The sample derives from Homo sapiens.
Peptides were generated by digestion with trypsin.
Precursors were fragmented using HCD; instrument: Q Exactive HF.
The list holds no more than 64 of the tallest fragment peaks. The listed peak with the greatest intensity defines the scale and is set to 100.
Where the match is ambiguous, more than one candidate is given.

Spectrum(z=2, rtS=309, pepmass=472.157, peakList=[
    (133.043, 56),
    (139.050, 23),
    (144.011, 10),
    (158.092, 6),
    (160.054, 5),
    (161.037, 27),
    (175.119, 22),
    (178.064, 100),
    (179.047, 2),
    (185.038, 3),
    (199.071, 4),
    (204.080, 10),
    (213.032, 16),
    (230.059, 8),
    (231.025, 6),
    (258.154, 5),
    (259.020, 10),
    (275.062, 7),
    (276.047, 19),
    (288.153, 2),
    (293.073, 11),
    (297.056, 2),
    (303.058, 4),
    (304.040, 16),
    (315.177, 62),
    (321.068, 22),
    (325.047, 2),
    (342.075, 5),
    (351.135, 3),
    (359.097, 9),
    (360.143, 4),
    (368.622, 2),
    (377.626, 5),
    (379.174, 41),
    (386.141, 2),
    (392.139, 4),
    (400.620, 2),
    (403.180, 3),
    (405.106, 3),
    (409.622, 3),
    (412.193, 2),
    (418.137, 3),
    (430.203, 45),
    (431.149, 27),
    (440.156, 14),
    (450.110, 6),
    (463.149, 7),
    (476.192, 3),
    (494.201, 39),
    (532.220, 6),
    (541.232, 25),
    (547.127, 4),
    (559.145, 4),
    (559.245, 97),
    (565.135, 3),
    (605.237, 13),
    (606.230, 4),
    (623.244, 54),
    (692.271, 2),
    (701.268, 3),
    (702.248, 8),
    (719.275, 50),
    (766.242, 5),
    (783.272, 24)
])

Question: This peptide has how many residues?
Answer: Number of residues: 7.

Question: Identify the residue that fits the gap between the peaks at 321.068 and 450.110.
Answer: It works out to 129.042, which fits glutamate (E) (residue mass 129.043).

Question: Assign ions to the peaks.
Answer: a1 = 133.04, y1-17 = 158.09, y1 = 175.12, y2-64 = 258.15, a2 = 293.07, b2-18 = 303.06, y3-64 = 315.18, b2 = 321.07, y6-64^2 = 360.14, y3 = 379.17, y6^2 = 392.14, internal C(+57.02)ED = 405.11, y4-64 = 430.20, prec-64^2 = 440.16, b3 = 450.11, prec-18^2 = 463.15, y4-18 = 476.19, y4 = 494.20, b4-18 = 547.13, y5-64 = 559.25, b4 = 565.14, y5-18 = 605.24, y5 = 623.24, y6-64 = 719.28, y6-17 = 766.24, y6 = 783.27

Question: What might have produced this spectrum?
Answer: C(+57.02)C(+57.02)EDGM(+15.99)R, probability 99%

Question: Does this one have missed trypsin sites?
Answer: None present.